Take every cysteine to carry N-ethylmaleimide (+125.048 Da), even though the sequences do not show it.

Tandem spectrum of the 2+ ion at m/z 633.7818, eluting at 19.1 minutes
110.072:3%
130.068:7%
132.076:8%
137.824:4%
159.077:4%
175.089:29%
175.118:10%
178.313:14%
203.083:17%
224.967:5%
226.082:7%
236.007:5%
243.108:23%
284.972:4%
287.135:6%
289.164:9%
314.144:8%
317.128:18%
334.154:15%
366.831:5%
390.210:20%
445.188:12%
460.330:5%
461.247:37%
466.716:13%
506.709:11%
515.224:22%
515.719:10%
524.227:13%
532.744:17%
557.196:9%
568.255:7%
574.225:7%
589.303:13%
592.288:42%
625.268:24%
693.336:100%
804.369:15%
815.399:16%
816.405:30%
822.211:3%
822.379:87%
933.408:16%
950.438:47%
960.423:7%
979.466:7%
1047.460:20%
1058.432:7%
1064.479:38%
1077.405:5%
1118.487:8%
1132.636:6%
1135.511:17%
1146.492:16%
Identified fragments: 175.12 y1; 289.16 y2; 390.21 y3; 461.25 y4; 592.29 y5; 693.34 y6; 822.38 y7; 950.44 y8; 1064.48 y9; 532.74 y9^2; 1135.51 y10; 203.08 b2; 317.13 b3; 445.19 b4; 574.23 b5; 804.37 y7-H2O; 933.41 y8-NH3; 466.72 y8-H2O^2; 1047.46 y9-NH3; 524.23 y9-NH3^2; 1118.49 y10-NH3; 175.09 a2; 625.27 p-NH3^2; 243.11 int(NQ); 287.14 int(ATN); 314.14 int(ANQ)
Peptide: MANQETMATNR
How sure: almost certain, 99%
Not ruled out: none
Modified residues: none
Chemical formula: C48H83N17O19S2
Precursor error: -0.2 ppm
Share of listed intensity explained: 72%
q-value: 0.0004
Observed mass: 1265.549 Da

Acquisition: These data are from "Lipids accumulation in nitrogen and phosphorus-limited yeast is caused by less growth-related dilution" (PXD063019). Species in the dataset: Yarrowia lipolytica and Rhodotorula toruloides. Sample details: strain: IFO0880; material: cells; method: label-free data-dependent acquisition, Orbitrap Fusion Lumos. Peptides were generated by digestion with trypsin. Dissociation method: HCD.